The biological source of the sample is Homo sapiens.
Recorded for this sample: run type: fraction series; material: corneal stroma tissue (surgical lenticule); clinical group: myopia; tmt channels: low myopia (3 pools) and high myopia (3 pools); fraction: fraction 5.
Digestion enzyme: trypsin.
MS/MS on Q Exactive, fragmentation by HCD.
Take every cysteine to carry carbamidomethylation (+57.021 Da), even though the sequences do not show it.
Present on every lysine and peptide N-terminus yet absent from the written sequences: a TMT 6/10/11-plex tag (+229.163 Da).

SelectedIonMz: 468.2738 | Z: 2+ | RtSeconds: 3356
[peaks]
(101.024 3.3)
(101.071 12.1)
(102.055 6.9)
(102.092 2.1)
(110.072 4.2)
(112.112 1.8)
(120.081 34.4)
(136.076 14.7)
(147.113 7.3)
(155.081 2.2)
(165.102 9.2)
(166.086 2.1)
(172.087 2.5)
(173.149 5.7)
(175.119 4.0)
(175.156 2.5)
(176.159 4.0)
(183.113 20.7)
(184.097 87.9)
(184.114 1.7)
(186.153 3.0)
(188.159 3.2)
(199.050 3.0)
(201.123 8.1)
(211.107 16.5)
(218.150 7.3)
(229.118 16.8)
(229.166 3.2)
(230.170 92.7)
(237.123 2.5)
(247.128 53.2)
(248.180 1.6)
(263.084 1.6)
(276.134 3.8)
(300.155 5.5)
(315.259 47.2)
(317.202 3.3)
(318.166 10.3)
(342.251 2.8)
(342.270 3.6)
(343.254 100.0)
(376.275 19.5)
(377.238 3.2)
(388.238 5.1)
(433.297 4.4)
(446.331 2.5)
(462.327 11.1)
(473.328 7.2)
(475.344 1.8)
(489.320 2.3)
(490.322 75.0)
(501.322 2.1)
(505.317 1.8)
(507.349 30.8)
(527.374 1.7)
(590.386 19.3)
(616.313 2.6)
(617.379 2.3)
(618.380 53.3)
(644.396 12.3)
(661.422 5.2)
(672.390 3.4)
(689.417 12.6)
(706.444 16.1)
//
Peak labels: 247.128 [y2]; 318.166 [y3]; 343.254 [b1]; 490.322 [b2]; 618.380 [b4]; 689.417 [b5]; 229.118 [y2-H2O]; 300.155 [y3-H2O]; 315.259 [a1]; 462.327 [a2]; 590.386 [a4]; 661.422 [a5]; 276.134 [FGA internal]; 102.055 [imm E]; 120.081 [imm F]; 230.170 [whole tag]
Shortlist:
#1 LFGAAEV | leaning, 80%
Measured neutral mass: 934.533 Da